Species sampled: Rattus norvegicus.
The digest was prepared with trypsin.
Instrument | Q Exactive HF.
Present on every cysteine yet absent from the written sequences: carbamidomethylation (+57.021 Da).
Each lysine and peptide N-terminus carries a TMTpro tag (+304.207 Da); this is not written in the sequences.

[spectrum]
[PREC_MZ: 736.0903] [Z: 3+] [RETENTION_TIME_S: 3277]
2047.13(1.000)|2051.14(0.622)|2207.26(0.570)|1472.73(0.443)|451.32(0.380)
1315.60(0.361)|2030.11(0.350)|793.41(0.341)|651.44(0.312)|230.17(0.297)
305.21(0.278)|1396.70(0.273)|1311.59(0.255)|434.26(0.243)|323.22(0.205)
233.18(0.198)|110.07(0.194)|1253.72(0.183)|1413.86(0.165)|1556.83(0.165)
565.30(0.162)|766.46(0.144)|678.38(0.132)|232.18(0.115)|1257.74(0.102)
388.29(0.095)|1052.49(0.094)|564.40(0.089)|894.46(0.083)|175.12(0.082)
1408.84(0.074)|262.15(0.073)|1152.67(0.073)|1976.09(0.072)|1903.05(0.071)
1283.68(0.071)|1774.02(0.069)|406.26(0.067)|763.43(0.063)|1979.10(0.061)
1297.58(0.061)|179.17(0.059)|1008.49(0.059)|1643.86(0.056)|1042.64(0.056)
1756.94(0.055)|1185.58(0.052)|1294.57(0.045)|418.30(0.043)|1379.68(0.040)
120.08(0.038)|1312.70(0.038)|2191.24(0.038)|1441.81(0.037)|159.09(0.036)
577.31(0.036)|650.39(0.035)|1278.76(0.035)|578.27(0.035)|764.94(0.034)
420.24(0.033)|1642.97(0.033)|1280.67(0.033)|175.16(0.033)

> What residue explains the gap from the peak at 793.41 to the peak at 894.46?
That is a gap of 101.05, so it matches threonine (T) (residue mass 101.05).

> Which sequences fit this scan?
EMLDTNKDSLK - very strong, 99%

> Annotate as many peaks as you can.
cleaved tag	305.21
a1+	406.26
b1+	434.26
y1+	451.32
y2+	564.40
b2+	565.30
a3+	650.39
y3+	651.44
b3+	678.38
int. DTNK	763.43
y8++	764.94
y4+	766.46
b4+	793.41
b5+	894.46
y7+	1413.86

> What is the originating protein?
AP-3 complex subunit beta (Ap3b2, A0ABK0LE23), residues 87 to 97 (other genes whose proteins hold it: 1).

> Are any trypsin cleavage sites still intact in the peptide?
No cut occurred after K7, so the count is 1.

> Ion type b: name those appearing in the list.
b1, b2, b3, b4 and b5.

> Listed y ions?
y1, y2, y3, y4, y7 and y8.